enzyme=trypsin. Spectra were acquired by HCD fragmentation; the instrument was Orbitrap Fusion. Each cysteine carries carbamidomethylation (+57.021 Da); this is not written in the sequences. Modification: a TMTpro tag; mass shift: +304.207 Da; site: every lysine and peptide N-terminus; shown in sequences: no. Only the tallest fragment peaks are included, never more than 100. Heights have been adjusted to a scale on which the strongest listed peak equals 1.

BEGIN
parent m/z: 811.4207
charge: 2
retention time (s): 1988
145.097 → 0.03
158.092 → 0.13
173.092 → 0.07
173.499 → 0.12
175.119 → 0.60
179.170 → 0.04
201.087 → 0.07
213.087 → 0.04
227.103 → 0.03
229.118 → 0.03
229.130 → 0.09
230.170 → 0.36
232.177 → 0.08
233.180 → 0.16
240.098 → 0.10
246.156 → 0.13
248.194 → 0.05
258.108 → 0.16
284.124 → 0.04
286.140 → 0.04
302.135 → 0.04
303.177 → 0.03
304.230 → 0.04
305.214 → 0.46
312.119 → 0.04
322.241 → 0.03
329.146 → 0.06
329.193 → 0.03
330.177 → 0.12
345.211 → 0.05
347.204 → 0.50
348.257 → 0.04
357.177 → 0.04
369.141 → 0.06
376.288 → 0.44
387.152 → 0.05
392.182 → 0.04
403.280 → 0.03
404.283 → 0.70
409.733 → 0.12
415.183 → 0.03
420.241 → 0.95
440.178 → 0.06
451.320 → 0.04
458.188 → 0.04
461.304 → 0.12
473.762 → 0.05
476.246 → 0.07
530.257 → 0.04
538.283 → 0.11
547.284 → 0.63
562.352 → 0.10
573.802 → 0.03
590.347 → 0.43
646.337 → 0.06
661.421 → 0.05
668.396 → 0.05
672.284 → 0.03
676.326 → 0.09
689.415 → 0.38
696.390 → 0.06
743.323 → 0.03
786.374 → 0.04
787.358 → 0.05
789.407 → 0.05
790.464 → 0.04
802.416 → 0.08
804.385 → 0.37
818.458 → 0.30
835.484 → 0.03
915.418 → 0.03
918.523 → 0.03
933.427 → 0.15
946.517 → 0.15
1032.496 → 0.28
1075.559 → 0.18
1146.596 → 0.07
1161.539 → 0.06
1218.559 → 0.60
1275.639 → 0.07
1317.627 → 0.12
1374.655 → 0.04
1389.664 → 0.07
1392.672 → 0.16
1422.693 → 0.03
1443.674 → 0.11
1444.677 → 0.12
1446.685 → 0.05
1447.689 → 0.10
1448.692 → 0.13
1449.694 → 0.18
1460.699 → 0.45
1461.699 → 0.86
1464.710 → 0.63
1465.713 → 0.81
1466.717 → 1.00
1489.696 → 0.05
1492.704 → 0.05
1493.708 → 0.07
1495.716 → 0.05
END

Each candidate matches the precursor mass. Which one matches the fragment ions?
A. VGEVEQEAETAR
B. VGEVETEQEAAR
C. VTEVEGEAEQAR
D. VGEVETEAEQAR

VGEVEQEAETAR, candidate A.

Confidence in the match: 0.99
Ions assigned: 145.097 -> internal TA-CO, 158.092 -> y1-NH3, 173.092 -> internal TA, 175.119 -> y1, 201.087 -> internal EA, 229.118 -> internal EV, 229.130 -> y2-NH3, 240.098 -> internal EQ-H2O, 246.156 -> y2, 258.108 -> internal EQ, 284.124 -> internal AET-H2O, 286.140 -> internal GEV, 302.135 -> internal AET, 305.214 -> whole tag, 329.146 -> internal QEA, 329.193 -> y3-H2O, 330.177 -> y3-NH3, 347.204 -> y3, 357.177 -> internal VEQ, 369.141 -> internal EQE-H2O, 376.288 -> a1, 387.152 -> internal EQE, 404.283 -> b1, 415.183 -> internal GEVE, 458.188 -> internal EQEA, 461.304 -> b2, 476.246 -> y4, 530.257 -> y5-NH3, 547.284 -> y5, 562.352 -> a3, 590.347 -> b3, 661.421 -> a4, 676.326 -> y6, 689.415 -> b4, 786.374 -> y7-H2O, 787.358 -> y7-NH3, 790.464 -> a5, 802.416 -> p-H2O^2, 804.385 -> y7, 818.458 -> b5, 915.418 -> y8-H2O, 918.523 -> a6, 933.427 -> y8, 946.517 -> b6, 1032.496 -> y9, 1075.559 -> b7, 1146.596 -> b8, 1161.539 -> y10, 1218.559 -> y11, 1275.639 -> b9